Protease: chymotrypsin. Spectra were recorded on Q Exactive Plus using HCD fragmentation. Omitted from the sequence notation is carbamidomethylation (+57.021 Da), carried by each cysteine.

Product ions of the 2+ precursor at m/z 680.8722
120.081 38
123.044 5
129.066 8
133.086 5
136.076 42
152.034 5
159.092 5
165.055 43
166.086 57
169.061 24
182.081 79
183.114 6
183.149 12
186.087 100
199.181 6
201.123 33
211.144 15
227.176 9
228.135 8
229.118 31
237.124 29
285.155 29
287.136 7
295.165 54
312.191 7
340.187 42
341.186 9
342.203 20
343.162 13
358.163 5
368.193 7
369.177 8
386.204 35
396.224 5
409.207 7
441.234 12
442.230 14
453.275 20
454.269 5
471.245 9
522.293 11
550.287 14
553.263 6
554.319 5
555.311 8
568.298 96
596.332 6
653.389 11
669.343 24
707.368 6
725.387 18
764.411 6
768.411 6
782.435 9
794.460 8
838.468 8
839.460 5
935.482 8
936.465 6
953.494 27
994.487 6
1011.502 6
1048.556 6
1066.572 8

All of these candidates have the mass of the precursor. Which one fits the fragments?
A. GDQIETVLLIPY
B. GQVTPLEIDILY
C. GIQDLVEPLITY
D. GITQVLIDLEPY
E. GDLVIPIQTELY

Answer: B
Matched b and y ions stand at 1 for A, 9 for B, 1 for C, 1 for D and 3 for E.

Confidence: 0.99
Identified fragments: 136.08 -> imm Y, 169.06 -> b2-NH3, 182.08 -> y1, 186.09 -> b2, 285.16 -> b3, 295.17 -> y2, 312.19 -> internal TPL, 340.19 -> internal PLE, 342.20 -> internal IDI, 358.16 -> internal EID, 368.19 -> b4-H2O, 369.18 -> b4-NH3, 386.20 -> b4, 441.23 -> internal TPLE, 471.25 -> internal LEID, 568.30 -> internal PLEID, 707.37 -> b7-H2O, 725.39 -> b7, 838.47 -> b8, 935.48 -> b9-H2O, 936.47 -> b9-NH3, 953.49 -> b9, 1066.57 -> b10